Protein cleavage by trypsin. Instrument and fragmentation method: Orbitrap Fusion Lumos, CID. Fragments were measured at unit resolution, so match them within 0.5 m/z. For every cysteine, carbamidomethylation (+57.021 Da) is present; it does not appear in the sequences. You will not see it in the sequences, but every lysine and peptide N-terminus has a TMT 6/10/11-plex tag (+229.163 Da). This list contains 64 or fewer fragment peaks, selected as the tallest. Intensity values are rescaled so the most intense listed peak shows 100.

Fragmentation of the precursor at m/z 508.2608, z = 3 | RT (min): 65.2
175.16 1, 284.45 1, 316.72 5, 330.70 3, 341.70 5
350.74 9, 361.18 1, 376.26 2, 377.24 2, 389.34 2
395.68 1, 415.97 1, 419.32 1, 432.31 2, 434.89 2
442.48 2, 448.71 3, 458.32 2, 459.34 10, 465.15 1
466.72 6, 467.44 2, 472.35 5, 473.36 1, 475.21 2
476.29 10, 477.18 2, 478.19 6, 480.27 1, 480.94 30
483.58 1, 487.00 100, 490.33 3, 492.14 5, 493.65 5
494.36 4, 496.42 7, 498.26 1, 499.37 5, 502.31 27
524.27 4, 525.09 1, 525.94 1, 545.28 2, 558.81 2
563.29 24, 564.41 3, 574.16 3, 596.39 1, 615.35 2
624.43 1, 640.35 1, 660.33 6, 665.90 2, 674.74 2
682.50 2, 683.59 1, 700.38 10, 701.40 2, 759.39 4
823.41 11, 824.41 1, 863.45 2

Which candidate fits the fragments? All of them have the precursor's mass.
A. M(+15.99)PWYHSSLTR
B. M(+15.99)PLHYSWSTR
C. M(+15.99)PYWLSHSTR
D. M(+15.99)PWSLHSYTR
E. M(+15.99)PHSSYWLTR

Candidate A. In terms of matched b and y ions, the counts are 17 for A, 6 for B, 9 for C, 11 for D and 8 for E.

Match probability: 0.99
Fragment matches: {"476.29": "y4", "563.29": "y5 +S", "700.38": "y6 +H", "350.74": "y6(2+)", "863.45": "y7 +Y", "432.31": "y7(2+)", "660.33": "b3 +M(+15.99)PW", "823.41": "b4 +Y", "480.94": "b5(2+) +H", "524.27": "b6(2+) +S", "458.32": "y4-18", "459.34": "y4-17", "341.70": "y6-18(2+)", "665.90": "b9-18(2+)", "502.31": "prec-18(3+)", "477.18": "y4+i", "564.41": "y5+i", "701.40": "y6+i", "824.41": "b4+i"}